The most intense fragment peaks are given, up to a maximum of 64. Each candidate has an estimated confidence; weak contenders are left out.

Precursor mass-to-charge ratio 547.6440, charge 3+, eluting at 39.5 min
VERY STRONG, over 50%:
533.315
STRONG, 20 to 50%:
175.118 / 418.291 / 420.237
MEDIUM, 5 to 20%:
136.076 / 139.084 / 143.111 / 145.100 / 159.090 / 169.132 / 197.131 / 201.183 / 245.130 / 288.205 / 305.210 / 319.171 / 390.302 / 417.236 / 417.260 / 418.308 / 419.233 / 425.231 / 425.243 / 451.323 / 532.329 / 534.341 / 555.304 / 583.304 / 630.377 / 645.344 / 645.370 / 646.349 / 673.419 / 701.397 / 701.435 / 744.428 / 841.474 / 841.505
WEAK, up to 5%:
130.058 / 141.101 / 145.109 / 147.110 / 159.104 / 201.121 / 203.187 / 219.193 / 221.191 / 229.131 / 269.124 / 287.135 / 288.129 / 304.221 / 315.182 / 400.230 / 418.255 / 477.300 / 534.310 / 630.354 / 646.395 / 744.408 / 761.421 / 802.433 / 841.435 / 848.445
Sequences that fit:
1. (itraq8)-LDPAVPVIDLER, probability 0.99
PTMs: an iTRAQ 8-plex tag on the N-terminus; Precursor error: -21.3 ppm; From protein: Zinc finger ZZ-type and EF-hand domain containing 1 (ZZEF1, A0ABI7XF61); Taxon: Felis catus
Peak assignments: 175.118 = y(1), 287.135 = y(2)-NH3, 305.210 = whole tag, 390.302 = a(1), 418.291 = b(1), 533.315 = b(2), 630.377 = b(3), 645.344 = y(5), 744.428 = y(6), 841.474 = y(7)

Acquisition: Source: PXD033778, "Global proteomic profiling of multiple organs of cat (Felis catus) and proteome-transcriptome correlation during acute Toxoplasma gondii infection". Source species: Felis catus. Conditions of this sample: time: 7 days post-infection. Digestion was done with trypsin. Instrument of acquisition: TripleTOF 5600.